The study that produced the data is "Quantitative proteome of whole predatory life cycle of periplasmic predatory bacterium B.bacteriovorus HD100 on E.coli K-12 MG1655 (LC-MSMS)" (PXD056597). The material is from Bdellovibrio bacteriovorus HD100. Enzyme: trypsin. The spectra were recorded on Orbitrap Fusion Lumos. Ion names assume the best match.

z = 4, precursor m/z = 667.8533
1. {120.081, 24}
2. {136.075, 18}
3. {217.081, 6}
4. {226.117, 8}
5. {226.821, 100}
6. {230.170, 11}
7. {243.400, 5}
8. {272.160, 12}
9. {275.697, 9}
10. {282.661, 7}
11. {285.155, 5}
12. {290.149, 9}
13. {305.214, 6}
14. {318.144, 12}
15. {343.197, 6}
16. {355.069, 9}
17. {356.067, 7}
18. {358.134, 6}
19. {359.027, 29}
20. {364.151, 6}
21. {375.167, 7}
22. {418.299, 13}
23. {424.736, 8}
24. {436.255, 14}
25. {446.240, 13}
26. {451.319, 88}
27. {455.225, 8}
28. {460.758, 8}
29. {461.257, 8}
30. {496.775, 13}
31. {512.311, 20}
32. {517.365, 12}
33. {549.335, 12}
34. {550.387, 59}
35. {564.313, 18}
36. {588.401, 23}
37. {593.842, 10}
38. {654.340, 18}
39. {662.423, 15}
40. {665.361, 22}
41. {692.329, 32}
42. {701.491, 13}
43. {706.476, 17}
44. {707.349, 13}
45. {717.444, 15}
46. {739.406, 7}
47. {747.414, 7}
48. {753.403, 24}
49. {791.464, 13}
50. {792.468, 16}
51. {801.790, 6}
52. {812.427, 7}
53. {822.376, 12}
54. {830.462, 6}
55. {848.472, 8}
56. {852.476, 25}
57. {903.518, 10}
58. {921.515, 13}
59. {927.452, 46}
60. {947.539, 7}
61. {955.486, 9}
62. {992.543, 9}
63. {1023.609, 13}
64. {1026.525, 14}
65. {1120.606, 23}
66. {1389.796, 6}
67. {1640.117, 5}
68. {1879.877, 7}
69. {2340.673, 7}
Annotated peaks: 451.32 = y1 +K[TMTpro], 550.39 = y2 +V, 275.70 = y2^2+, 706.48 = y4 +GV, 1023.61 = y7 +PGY, 512.31 = y7^2+, 593.84 = y8^2+ +Y, 436.26 = b1 +[TMTpro]-M, 564.31 = b2 +Q, 665.36 = b3 +T, 812.43 = b4 +F, 927.45 = b5 +D, 1026.53 = b6 +V, 285.16 = internal NAV, 318.14 = internal YPG, 358.13 = internal GDNA, 364.15 = internal TFD, 375.17 = internal PGYG, 120.08 = immonium F, 136.08 = immonium Y, 305.21 = tag ion
Peptide: [TMTpro]-MQTFDVGDNAVYPGYGVVK[TMTpro] [99%]
Mods: a TMTpro tag on the N-terminus and a TMTpro tag on K19
Elemental formula: C109[13C]14H188N24[15N]4O35S
Monoisotopic mass: 2667.3864 Da
Precursor error: -0.9 ppm
Matched intensity: 39%
Backbone bonds with an ion: 11 of 18
Protein: Putative CarD-like transcriptional regulator (Bd2320, Q6MKR5)
Protein positions: 1-19
Precursor neutral mass: 2667.384 Da
Likely co-fragmented peptide: [TMTpro]-IVAITDTYDAMTTQR, 3+, precursor 668.35. Ions: 517.37 = b2, 588.40 = b3, 701.49 = b4, 707.35 = y6, 822.38 = y7